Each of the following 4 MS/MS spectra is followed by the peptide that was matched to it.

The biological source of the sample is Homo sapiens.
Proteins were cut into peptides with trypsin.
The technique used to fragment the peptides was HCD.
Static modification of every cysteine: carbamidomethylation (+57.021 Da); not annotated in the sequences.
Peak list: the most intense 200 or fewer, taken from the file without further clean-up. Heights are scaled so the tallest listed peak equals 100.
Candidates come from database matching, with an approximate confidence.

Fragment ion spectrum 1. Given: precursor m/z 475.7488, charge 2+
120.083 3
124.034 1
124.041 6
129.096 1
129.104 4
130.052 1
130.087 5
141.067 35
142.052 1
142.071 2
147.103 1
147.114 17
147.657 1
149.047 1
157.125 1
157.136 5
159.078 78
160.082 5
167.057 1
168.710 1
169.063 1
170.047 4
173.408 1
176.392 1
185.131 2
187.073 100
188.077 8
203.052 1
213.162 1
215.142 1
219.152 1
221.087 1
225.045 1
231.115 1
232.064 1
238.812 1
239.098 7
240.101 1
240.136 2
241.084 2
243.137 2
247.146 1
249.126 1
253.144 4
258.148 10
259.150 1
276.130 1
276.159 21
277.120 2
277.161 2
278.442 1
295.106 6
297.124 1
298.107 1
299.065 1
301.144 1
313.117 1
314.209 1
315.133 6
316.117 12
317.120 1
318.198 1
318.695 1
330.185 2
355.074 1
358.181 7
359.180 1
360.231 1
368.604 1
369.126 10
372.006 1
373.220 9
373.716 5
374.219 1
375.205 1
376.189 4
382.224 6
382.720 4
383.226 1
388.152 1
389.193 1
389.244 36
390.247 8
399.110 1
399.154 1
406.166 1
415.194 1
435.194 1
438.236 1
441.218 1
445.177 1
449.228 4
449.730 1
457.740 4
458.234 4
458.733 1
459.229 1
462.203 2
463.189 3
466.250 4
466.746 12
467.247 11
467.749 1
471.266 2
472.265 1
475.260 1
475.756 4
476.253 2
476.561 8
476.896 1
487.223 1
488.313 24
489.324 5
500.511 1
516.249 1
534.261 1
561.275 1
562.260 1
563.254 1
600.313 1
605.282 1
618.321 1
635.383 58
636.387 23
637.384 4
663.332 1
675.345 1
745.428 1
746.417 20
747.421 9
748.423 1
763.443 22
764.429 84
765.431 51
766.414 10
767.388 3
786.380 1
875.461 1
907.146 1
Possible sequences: {"GEQ[Deamidated]FVLEK": 0.85, "GEQFVLEK isolated at M+1": 0.10}
Share of listed intensity explained: 73%; Protein's organism: Homo sapiens
Matched peaks, assuming the first:
y1 147.11
y2 276.16
y3 389.24
y4 488.31
y5 635.38
y5++ 318.20
y6 764.43
y6++ 382.72
b2 187.07
b3 316.12
b4 463.19
b5 562.26
b6 675.35
y1-H2O 129.10
y1-NH3 130.09
y2-H2O 258.15
y6-H2O 746.42
y6-H2O++ 373.72
y7-H2O 875.46
y7-H2O++ 438.24
b2-H2O 169.06
b3-H2O 298.11
b4-H2O 445.18
b7-H2O 786.38
a2 159.08
a4 435.19
a5 534.26
precursor-H2O++ 466.75
int. VL 213.16
int. LE-CO 215.14
int. FV-CO 219.15
int. LE 243.14
int. FV 247.15
int. Q[Deamidated]F-CO 249.13
int. Q[Deamidated]F 277.12
int. FVL 360.23
int. Q[Deamidated]FV 376.19
int. EQ[Deamidated]F-H2O 388.15
int. EQ[Deamidated]F 406.17
imm(F) 120.08
a2 iso1 160.08
b2 iso1 188.08
y2-H2O iso1 259.15
y2 iso1 277.16
b3 iso1 317.12
y6-H2O++ iso1 374.22
y6++ iso1 383.23
y3 iso1 390.25
precursor-H2O++ iso1 467.25
precursor-H2O++ iso2 467.75
y5 iso1 636.39
y6-H2O iso1 747.42
y6-H2O iso2 748.42
y6 iso1 765.43

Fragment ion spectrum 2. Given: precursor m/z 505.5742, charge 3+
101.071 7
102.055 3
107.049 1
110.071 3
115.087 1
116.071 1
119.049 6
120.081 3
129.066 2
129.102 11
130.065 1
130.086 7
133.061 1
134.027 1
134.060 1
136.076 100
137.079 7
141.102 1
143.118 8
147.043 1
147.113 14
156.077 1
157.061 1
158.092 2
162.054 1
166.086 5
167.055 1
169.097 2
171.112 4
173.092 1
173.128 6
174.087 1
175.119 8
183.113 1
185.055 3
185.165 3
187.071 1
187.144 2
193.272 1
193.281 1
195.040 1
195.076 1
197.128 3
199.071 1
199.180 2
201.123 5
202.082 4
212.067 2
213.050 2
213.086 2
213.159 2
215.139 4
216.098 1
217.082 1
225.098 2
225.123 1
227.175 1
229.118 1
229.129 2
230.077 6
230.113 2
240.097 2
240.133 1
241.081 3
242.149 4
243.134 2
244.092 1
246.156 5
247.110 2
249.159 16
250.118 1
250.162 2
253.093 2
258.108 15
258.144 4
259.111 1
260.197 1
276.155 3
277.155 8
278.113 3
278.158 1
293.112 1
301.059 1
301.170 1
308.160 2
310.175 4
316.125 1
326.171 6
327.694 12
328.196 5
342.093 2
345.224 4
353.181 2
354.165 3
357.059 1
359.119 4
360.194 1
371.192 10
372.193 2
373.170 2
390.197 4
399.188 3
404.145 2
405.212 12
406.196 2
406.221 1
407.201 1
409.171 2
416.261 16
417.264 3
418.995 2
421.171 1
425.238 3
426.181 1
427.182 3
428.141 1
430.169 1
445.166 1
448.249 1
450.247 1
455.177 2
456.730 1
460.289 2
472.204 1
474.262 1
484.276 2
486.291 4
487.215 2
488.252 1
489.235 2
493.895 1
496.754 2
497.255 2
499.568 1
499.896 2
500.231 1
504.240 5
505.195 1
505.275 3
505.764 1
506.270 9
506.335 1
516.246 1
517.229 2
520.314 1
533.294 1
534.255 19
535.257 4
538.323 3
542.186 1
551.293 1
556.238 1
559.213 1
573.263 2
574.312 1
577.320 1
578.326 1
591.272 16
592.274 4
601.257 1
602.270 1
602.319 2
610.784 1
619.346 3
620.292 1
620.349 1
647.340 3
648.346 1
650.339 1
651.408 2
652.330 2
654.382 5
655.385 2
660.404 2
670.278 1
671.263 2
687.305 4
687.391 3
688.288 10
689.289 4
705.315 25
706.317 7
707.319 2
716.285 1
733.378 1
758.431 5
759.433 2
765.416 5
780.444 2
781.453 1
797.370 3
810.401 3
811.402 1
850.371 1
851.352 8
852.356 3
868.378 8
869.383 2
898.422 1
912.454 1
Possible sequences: {"YLQEIYNSNNQ[Deamidated]K": 0.95}
Share of listed intensity explained: 58%; Protein's organism: Homo sapiens
Matched peaks:
y1 147.11
y2 276.16
y3 390.20
y5 591.27
y6 705.32
y7 868.38
b2 277.16
b3 405.21
b4 534.26
b5 647.34
b6 810.40
y1-H2O 129.10
y1-NH3 130.09
y2-H2O 258.14
y3-NH3 373.17
y4-NH3 487.22
y5-H2O 573.26
y6-H2O 687.31
y6-NH3 688.29
y7-H2O 850.37
y7-NH3 851.35
y7-NH3++ 426.18
y10-H2O++ 610.78
b4-H2O 516.25
b4-NH3 517.23
a2 249.16
a5 619.35
precursor-H2O+++ 499.57
precursor-NH3+++ 499.90
int. NS-CO 174.09
int. NS 202.08
int. EI-CO 215.14
int. NQ[Deamidated]-CO 216.10
int. EI-H2O 225.12
int. QE-CO 230.11
int. QE-H2O 240.10
int. LQ 242.15
int. EI 243.13
int. NQ[Deamidated] 244.09
int. YN-CO 250.12
int. QE 258.11
int. YN 278.11
int. NSN 316.13
int. LQE-H2O 353.18
int. LQE 371.19
int. EIY 406.20
int. NSNN 430.17
int. SNNQ[Deamidated] 445.17
int. LQEI 484.28
imm(Q) 101.07
imm(E) 102.06
imm(Y) 136.08
imm(Y) iso1 137.08
a2 iso1 250.16
int. QE iso1 259.11
b2 iso1 278.16
int. LQE iso1 372.19
int. EIY iso1 407.20
precursor-NH3+++ iso1 500.23
b4 iso1 535.26
y5 iso1 592.27
a5 iso1 620.35
b5 iso1 648.35
y6-NH3 iso1 689.29
y6 iso1 706.32
y6 iso2 707.32
b6 iso1 811.40
y7-NH3 iso1 852.36
y7 iso1 869.38

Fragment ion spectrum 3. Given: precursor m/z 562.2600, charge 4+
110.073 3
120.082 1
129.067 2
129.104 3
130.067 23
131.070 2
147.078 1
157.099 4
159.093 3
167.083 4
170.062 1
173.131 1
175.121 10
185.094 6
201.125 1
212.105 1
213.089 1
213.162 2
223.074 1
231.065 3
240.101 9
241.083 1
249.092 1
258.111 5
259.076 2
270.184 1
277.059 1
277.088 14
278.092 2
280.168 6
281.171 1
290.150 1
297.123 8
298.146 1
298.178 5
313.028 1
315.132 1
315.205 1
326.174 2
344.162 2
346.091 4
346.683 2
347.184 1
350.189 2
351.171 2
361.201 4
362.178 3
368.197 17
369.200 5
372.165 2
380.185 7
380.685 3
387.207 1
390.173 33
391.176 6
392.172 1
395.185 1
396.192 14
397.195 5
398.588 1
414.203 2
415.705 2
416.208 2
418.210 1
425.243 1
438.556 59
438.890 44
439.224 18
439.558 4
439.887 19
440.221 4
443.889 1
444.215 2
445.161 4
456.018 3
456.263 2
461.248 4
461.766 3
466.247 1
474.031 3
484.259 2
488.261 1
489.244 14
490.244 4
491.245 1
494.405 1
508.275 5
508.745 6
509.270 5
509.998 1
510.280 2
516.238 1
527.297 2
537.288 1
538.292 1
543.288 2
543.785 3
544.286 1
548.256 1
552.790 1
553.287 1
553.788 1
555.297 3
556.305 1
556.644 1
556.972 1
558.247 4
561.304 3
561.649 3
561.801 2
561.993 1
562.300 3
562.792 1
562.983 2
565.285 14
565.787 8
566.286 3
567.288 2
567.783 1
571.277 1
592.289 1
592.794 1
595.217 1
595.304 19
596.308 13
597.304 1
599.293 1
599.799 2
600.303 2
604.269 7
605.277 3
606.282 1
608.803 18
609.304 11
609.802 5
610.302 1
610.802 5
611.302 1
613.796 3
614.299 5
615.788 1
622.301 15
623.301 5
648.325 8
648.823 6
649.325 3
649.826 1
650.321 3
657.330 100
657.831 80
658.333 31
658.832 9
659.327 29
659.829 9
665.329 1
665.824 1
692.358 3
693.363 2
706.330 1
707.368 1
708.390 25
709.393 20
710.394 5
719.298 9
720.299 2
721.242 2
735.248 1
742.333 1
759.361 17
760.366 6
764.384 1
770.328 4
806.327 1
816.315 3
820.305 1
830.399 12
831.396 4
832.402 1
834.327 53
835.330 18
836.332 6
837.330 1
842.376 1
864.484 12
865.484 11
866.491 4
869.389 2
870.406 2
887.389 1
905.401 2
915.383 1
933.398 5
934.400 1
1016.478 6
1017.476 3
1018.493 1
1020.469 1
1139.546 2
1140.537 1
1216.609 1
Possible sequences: {"M[Oxidation]EIVDDDVPSLWAHGFQDR": 0.99}
Share of listed intensity explained: 68%; Protein's organism: Homo sapiens
Matched peaks:
y1 175.12
y2 290.15
y3 418.21
y5 622.30
y6 759.36
y6++ 380.19
y7 830.40
y7++ 415.71
y8 1016.48
y8++ 508.75
y9++ 565.29
y10 1216.61
y10++ 608.80
y11++ 657.33
y11+++ 438.56
y13++ 764.38
b2 277.09
b3 390.17
b4 489.24
b5 604.27
b6 719.30
b7 834.33
b8 933.40
y6-NH3 742.33
y10-H2O++ 599.80
y11-H2O++ 648.33
y15-H2O++ 870.41
b2-CH4SO 213.09
b2-H2O 259.08
b3-CH4SO 326.17
b3-H2O 372.17
b4-CH4SO 425.24
b7-CH4SO 770.33
b7-H2O 816.32
b8-H2O 915.38
a2 249.09
a3 362.18
a4 461.25
a7 806.33
a8 905.40
int. PS-CO 157.10
int. PS-H2O 167.08
int. SL-CO 173.13
int. PS 185.09
int. SL 201.13
int. IV 213.16
int. DD 231.07
int. PSL-H2O 280.17
int. PSL 298.18
int. DDD 346.09
int. SLW 387.21
int. WAH 395.19
int. VDDD 445.16
int. PSLW 484.26
int. LWAH 508.28
int. PSLWA 555.30
int. PSLWAH 692.36
imm(H) 110.07
imm(F) 120.08
imm(W) 159.09
b2 iso1 278.09
int. PSL-H2O iso1 281.17
y6++ iso1 380.69
b3 iso1 391.18
y7++ iso1 416.21
y11+++ iso1 438.89
y11+++ iso2 439.22
y11+++ iso3 439.56
b4 iso1 490.24
b4 iso2 491.25
int. PSLWA iso1 556.31
y9++ iso1 565.79
y9++ iso2 566.29
y10-H2O++ iso1 600.30
b5 iso1 605.28
b5 iso2 606.28
y10++ iso1 609.30
y10++ iso2 609.80
y10++ iso3 610.30
y5 iso1 623.30
y11-H2O++ iso1 648.82
y11-H2O++ iso2 649.33
y11-H2O++ iso3 649.83
y11++ iso1 657.83
y11++ iso2 658.33
y11++ iso3 658.83
int. PSLWAH iso1 693.36
b6 iso1 720.30
y6 iso1 760.37
y7 iso1 831.40
y7 iso2 832.40
b7 iso1 835.33
b7 iso2 836.33
b7 iso3 837.33
b8 iso1 934.40
y8 iso1 1017.48

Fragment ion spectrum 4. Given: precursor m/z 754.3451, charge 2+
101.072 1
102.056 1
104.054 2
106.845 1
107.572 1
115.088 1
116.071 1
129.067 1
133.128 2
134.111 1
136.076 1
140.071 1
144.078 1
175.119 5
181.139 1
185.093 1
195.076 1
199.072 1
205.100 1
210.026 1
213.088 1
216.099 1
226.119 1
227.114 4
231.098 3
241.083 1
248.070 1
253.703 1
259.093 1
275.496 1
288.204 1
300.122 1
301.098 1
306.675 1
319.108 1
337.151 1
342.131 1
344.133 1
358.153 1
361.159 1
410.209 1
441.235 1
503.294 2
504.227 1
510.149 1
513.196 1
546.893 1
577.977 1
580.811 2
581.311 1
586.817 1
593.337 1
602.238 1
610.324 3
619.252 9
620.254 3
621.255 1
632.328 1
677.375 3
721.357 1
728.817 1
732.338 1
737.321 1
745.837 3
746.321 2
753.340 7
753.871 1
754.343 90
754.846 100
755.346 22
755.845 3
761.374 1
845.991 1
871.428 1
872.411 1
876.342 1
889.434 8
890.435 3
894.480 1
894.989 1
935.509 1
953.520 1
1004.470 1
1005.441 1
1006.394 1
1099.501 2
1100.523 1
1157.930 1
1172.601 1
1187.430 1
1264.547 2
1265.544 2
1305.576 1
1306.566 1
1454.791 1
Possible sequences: {"SRMEDQEENTLR": 0.99}
Share of listed intensity explained: 82%; Protein's organism: Homo sapiens
Matched peaks:
y1 175.12
y2 288.20
y4 503.29
y5 632.33
y6 761.37
y7 889.43
y8 1004.47
y10 1264.55
b4 504.23
b5 619.25
b7 876.34
y7-H2O 871.43
y7-NH3 872.41
b2-NH3 227.11
b3-NH3 358.15
b10-NH3++ 602.24
precursor-NH3++ 745.84
precursor++ 754.34
int. NT 216.10
int. EE-CO 231.10
int. EE-H2O 241.08
int. EE 259.09
imm(Q) 101.07
imm(E) 102.06
imm(M) 104.05
b5 iso1 620.25
b5 iso2 621.26
precursor++ iso1 754.85
precursor++ iso2 755.35
precursor++ iso3 755.85
y7 iso1 890.44
y10 iso1 1265.54